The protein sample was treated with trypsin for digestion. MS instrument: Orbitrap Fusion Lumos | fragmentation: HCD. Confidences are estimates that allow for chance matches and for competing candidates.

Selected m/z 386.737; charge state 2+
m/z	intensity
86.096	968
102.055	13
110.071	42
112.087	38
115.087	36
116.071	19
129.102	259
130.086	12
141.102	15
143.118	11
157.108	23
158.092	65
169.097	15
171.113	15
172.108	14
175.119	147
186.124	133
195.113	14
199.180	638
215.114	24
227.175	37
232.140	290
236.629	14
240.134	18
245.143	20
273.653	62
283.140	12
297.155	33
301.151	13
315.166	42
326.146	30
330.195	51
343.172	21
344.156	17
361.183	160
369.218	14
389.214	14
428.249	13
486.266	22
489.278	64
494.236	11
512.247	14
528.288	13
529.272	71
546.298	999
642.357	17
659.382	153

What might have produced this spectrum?
LIGKEGR (very high, 99%)

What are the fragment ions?
546.298 → y5
86.096 → immonium L/I
199.180 → a2
232.140 → y2
361.183 → y3
659.382 → y6
175.119 → y1
186.124 → int. GK
529.272 → y5-NH3
158.092 → y1-NH3
489.278 → y4
273.653 → y5(2+)
330.195 → y6(2+)
315.166 → int. GKE
112.087 → immonium R-NH3
227.175 → b2
297.155 → int. GKE-H2O
215.114 → y2-NH3
157.108 → y1-H2O
343.172 → y3-H2O
245.143 → y4(2+)
642.357 → y6-NH3
344.156 → y3-NH3
171.113 → int. IG
236.629 → y4-NH3(2+)
428.249 → int. IGKE
528.288 → y5-H2O
102.055 → immonium E
143.118 → int. IG-CO

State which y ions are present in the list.
y1, y2, y3, y4, y5 and y6.